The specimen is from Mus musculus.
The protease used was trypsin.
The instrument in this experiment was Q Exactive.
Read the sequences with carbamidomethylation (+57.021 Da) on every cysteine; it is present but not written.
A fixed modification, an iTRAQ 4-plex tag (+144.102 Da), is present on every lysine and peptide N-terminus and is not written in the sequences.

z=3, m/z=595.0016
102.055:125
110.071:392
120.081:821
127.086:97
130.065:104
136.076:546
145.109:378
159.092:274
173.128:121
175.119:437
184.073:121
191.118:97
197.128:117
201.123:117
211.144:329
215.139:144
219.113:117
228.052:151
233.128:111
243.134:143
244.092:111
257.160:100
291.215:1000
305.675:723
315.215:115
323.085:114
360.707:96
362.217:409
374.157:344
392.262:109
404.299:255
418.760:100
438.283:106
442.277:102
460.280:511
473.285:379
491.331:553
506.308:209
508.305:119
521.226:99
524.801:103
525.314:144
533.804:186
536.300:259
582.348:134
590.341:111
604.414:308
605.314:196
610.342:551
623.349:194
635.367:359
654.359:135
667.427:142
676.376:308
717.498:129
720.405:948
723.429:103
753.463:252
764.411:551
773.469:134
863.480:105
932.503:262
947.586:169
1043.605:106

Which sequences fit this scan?
PFFVEVSLPYSVVR
Confidence: 99%

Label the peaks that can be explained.
| m/z | ion |
|---|---|
| 102.055 | imm(E) |
| 120.081 | imm(F) |
| 136.076 | imm(Y) |
| 145.109 | whole tag |
| 175.119 | y1 |
| 257.160 | y2-NH3 |
| 360.707 | y6 2+ |
| 442.277 | y4-H2O |
| 508.305 | a3 |
| 536.300 | b3 |
| 623.349 | y5 |
| 635.367 | b4 |
| 720.405 | y6 |
| 764.411 | b5 |
| 863.480 | b6 |
| 932.503 | b7-H2O |

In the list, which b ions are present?
b3, b4, b5 and b6.